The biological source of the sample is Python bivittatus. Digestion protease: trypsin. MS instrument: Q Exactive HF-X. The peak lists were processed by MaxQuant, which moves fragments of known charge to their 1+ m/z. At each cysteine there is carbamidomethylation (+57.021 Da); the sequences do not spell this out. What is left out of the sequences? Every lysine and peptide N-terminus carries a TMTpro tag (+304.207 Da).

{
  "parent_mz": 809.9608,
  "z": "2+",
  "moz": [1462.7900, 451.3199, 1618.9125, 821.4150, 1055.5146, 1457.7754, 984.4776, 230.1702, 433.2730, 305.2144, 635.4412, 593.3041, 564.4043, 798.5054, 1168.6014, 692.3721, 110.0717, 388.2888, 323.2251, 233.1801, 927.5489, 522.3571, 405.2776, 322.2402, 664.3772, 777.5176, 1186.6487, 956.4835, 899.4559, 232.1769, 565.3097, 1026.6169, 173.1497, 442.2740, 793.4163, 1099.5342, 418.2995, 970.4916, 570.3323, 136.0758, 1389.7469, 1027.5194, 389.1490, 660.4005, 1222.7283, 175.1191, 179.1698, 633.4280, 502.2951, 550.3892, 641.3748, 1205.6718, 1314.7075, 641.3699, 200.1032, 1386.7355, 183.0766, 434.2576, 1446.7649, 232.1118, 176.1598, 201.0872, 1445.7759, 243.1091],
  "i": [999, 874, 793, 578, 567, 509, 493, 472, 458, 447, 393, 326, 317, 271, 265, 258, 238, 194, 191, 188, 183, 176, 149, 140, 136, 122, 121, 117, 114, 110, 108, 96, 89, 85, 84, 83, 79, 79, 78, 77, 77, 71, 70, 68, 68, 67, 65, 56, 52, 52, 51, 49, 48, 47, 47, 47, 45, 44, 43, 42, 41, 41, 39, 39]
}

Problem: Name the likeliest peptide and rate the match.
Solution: QCVEYALK
Reliability: 99%

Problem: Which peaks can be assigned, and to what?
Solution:
- 136.0758: imm. Y
- 305.2144: intact tag
- 389.1490: int. CVE
- 405.2776: a1
- 433.2730: b1
- 451.3199: y1
- 564.4043: y2
- 565.3097: a2
- 593.3041: b2
- 635.4412: y3
- 664.3772: a3
- 692.3721: b3
- 793.4163: a4
- 798.5054: y4
- 821.4150: b4
- 927.5489: y5
- 956.4835: a5
- 984.4776: b5
- 1026.6169: y6
- 1027.5194: a6
- 1055.5146: b6
- 1168.6014: b7
- 1186.6487: y7
- 1618.9125: precursor